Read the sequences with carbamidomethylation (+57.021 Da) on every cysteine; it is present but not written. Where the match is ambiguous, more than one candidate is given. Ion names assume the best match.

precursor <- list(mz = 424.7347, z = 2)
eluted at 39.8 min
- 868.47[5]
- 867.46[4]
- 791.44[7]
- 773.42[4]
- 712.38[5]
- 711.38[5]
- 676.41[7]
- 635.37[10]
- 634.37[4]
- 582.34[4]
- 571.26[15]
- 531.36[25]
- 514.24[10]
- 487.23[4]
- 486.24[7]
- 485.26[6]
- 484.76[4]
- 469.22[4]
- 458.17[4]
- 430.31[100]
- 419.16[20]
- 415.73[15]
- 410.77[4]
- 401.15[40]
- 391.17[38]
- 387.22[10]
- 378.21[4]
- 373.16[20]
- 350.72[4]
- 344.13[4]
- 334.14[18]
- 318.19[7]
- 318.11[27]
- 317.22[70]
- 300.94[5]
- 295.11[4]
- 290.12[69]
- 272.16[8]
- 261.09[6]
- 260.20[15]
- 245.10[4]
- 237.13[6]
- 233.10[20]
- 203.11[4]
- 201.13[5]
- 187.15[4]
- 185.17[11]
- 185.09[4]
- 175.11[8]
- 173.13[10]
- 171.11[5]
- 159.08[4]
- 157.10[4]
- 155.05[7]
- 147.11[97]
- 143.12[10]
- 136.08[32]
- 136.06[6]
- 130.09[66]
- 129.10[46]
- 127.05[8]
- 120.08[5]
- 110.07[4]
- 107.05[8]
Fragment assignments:
147.11 → y1
260.20 → y2
317.22 → y3
430.31 → y4
531.36 → y5
791.44 → y7
155.05 → b2
318.11 → b3
419.16 → b4
129.10 → y1-H2O
130.09 → y1-NH3
676.41 → y6-H2O
773.42 → y7-H2O
387.22 → y7-H2O++
401.15 → b4-H2O
514.24 → b5-H2O
571.26 → b6-H2O
127.05 → a2
290.12 → a3
391.17 → a4
415.73 → parent-H2O++
143.12 → LG-CO internal
171.11 → LG internal
233.10 → N(-17.03)Y-CO internal
261.09 → N(-17.03)Y internal
272.16 → TLG internal
136.08 → imm. Y
Call: GN(-17.03)YTLGIK
Est. probability: 75%
Other candidates: something unlisted (confidence 25%)

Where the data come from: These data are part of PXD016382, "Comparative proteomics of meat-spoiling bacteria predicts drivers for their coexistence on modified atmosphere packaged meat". The sample: material: bacterial cells; medium: meat simulation medium; time: exponential growth phase. The protease here was trypsin. Instrument: Q Exactive HF-X, HCD.